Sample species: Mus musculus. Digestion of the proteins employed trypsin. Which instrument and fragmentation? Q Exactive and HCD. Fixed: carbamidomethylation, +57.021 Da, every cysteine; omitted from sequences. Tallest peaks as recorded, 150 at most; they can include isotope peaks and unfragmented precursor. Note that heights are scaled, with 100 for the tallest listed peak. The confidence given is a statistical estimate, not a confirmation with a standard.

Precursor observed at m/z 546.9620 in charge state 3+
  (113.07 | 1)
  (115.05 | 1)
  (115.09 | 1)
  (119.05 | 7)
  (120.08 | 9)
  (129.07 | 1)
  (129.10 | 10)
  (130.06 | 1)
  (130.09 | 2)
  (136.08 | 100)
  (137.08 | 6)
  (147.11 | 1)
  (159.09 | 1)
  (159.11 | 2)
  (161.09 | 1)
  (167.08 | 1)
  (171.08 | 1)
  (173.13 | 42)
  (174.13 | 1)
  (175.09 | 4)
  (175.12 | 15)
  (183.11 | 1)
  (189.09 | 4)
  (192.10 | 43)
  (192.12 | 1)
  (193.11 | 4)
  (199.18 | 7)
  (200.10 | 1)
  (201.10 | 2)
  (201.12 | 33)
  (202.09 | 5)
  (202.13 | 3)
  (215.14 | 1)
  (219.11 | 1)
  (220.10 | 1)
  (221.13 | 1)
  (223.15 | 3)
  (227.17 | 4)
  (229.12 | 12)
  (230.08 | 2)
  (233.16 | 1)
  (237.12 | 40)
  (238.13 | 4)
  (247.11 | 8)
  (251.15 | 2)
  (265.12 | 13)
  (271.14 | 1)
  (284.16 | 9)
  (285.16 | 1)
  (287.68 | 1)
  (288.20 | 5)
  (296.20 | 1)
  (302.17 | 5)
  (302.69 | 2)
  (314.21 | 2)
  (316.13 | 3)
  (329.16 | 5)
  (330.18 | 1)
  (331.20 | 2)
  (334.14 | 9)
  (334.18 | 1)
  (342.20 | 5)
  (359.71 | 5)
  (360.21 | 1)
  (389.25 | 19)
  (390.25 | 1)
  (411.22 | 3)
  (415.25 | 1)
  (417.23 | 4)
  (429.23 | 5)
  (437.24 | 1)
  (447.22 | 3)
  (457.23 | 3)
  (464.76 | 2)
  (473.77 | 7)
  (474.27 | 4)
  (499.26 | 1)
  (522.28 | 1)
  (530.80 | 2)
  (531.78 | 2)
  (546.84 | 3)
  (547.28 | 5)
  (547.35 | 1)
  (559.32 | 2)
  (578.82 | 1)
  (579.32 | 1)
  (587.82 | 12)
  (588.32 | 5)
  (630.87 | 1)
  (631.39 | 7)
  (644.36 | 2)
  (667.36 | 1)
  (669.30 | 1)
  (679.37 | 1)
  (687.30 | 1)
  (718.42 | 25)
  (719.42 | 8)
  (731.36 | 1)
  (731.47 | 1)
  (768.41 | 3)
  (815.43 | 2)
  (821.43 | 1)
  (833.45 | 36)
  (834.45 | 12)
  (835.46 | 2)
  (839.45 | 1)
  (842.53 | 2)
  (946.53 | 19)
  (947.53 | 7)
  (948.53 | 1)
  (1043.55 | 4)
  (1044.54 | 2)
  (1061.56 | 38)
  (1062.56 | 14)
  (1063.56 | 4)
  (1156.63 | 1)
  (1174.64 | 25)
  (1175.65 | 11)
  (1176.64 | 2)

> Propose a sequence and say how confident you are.
- YTSILDLDSK[+114.0429]TLR	0.99

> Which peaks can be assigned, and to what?
136.08: Imm-Y | 173.13: int SI-CO | 237.12: a2 | 1061.56: y8 | 833.45: y6 | 201.12: int SI | 718.42: y5 | 1174.64: y9 | 389.25: y3 | 946.53: y7 | 175.12: y1 | 1062.56: y8 isotope | 265.12: b2 | 229.12: int LD | 587.82: y9++ | 834.45: y6 isotope | 1175.65: y9 isotope | 284.16: int TSI-H2O | 334.14: b3-H2O | 719.42: y5 isotope | 247.11: b2-H2O | 947.53: y7 isotope | 631.39: y4 | 473.77: y7++ | 199.18: int IL-CO | 137.08: Imm-Y isotope | 342.20: int ILD | 288.20: y2 | 359.71: y5++ | 429.23: int SILD | 302.17: int TSI | 588.32: y9++ isotope | 1063.56: y8 2nd isotope | 227.17: int IL | 417.23: y6++ | 474.27: y7++ isotope | 238.13: a2 isotope | 1043.55: y8-H2O | 189.09: int TS | 447.22: b4-H2O | 202.13: int SI isotope | 457.23: int LDLD | 1176.64: y9 2nd isotope | 815.43: y6-H2O | 314.21: int SIL | 464.76: y7-H2O++ | 644.36: y10++ | 835.46: y6 2nd isotope | 579.32: y9-H2O++ isotope | 679.37: y11-NH3++ | 390.25: y3 isotope | 215.14: int TL | 1156.63: y9-H2O | 578.82: y9-H2O++ | 296.20: int SIL-H2O | 171.08: int TS-H2O | 174.13: int SI-CO isotope | 522.28: y8-H2O++ | 330.18: int SK[+114.0429] | 183.11: int SI-H2O | 161.09: int TS-CO | 415.25: int TSIL | 285.16: int TSI-H2O isotope

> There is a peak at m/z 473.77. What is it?
m/z 473.77 is y7++: the last 7 residues (LDSKTLR), charge 2+.

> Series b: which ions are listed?
b2.